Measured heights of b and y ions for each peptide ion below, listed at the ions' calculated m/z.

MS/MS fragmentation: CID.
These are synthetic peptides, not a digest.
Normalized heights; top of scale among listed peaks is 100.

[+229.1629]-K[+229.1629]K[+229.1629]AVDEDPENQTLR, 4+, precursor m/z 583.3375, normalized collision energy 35
mz:491.968 int:100 = b7+++
mz:410.611 int:29 = b5+++
mz:737.448 int:17 = b7++
mz:857.448 int:17 = y7+
mz:567.333 int:9 = b9+++
mz:631.352 int:6 = y5+
mz:453.625 int:4 = b6+++
mz:429.227 int:3 = y7++
mz:524.318 int:3 = b8+++
mz:615.413 int:3 = b5++
mz:850.495 int:3 = b9++
mz:517.309 int:2 = y4+
mz:557.899 int:2 = b4++
mz:605.347 int:2 = b10+++
mz:648.033 int:2 = b11+++
mz:679.934 int:2 = b6++
mz:719.410 int:2 = b13+++
mz:760.395 int:2 = y6+
mz:339.246 int:1 = b3+++
mz:372.269 int:1 = b4+++
mz:389.251 int:1 = y3+
mz:1101.517 int:1 = y9+

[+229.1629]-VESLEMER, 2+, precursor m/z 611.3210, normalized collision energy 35
mz:787.440 int:100 = b5+
mz:1047.523 int:62 = b7+
mz:435.202 int:50 = y3+
mz:893.403 int:34 = y7+
mz:764.361 int:31 = y6+
mz:918.480 int:31 = b6+
mz:458.281 int:29 = b2+
mz:658.397 int:20 = b4+
mz:329.239 int:15 = b1+
mz:545.313 int:11 = b3+
mz:175.119 int:7 = y1+
mz:677.329 int:6 = y5+
mz:564.245 int:4 = y4+
mz:304.162 int:2 = y2+

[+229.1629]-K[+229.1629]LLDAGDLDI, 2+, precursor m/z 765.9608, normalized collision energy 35
mz:586.358 int:100 = b7++
mz:700.512 int:51 = b2+
mz:642.900 int:29 = b8++
mz:928.623 int:8 = b4+
mz:500.334 int:6 = b5++
mz:528.845 int:4 = b6++
mz:813.596 int:4 = b3+
mz:999.660 int:2 = b5+
mz:1171.709 int:2 = b7+
mz:603.298 int:1 = y6+
mz:1056.682 int:1 = b6+

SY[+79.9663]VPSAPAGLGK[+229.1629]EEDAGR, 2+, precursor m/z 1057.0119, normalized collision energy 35
mz:842.447 int:100 = y15++
mz:750.404 int:37 = y13++
mz:714.886 int:32 = y12++
mz:891.981 int:21 = y16++
mz:1428.764 int:20 = y12+
mz:1013.496 int:19 = y17++
mz:1090.569 int:14 = y8+
mz:1810.846 int:11 = b15+
mz:1033.548 int:10 = y7+
mz:1260.675 int:10 = y10+
mz:1437.734 int:9 = b12+
mz:303.178 int:8 = y3+
mz:910.371 int:8 = b9+
mz:430.137 int:5 = b3+
mz:676.290 int:5 = y6+
mz:685.259 int:5 = b6+
mz:969.956 int:5 = b17++
mz:1023.455 int:5 = b10+
mz:1499.802 int:5 = y13+
mz:1695.819 int:5 = b14+
mz:418.204 int:4 = y4+
mz:547.247 int:4 = y5+
mz:602.330 int:4 = y9++
mz:853.349 int:4 = b8+
mz:905.927 int:4 = b15++
mz:331.069 int:3 = b2+
mz:630.841 int:3 = y10++
mz:793.920 int:3 = y14++
mz:941.445 int:3 = b16++
mz:1203.653 int:3 = y9+
mz:1331.712 int:3 = y11+
mz:1566.777 int:3 = b13+
mz:1938.905 int:3 = b17+
mz:614.222 int:2 = b5+
mz:666.359 int:2 = y11++
mz:782.312 int:2 = b7+
mz:1080.476 int:2 = b11+
mz:1586.834 int:2 = y14+
mz:1683.886 int:2 = y15+
mz:783.892 int:1 = b13++
mz:848.413 int:1 = b14++

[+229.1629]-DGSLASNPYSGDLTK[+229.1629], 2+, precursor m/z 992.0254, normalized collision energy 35
mz:1109.604 int:100 = y8+
mz:874.447 int:80 = b7+
mz:590.407 int:62 = y3+
mz:1393.643 int:50 = b12+
mz:673.372 int:36 = b5+
mz:602.335 int:30 = b4+
mz:1310.679 int:28 = y10+
mz:849.488 int:26 = y6+
mz:760.404 int:23 = b6+
mz:1223.647 int:23 = y9+
mz:489.251 int:21 = b3+
mz:1381.716 int:21 = y11+
mz:762.456 int:17 = y5+
mz:1638.854 int:15 = y14+
mz:376.276 int:14 = y1+
mz:477.323 int:13 = y2+
mz:345.197 int:12 = b1+
mz:1134.563 int:12 = b9+
mz:1012.551 int:7 = y7+
mz:1221.595 int:7 = b10+
mz:1506.727 int:7 = b13+
mz:705.434 int:6 = y4+
mz:1607.775 int:6 = b14+
mz:971.500 int:5 = b8+
mz:1494.800 int:5 = y12+
mz:402.219 int:4 = b2+
mz:655.843 int:2 = y10++
mz:1278.616 int:2 = b11+
mz:1581.832 int:2 = y13+
mz:555.306 int:1 = y8++

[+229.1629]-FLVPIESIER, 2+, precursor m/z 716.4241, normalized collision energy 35
mz:843.457 int:100 = y7+
mz:589.391 int:86 = b3+
mz:490.323 int:45 = b2+
mz:942.525 int:30 = y8+
mz:1055.609 int:28 = y9+
mz:504.278 int:26 = y4+
mz:377.239 int:22 = b1+
mz:928.570 int:22 = b6+
mz:1257.729 int:18 = b9+
mz:1015.603 int:6 = b7+
mz:799.528 int:5 = b5+
mz:1128.687 int:4 = b8+
mz:633.320 int:2 = y5+
mz:686.444 int:2 = b4+
mz:746.404 int:2 = y6+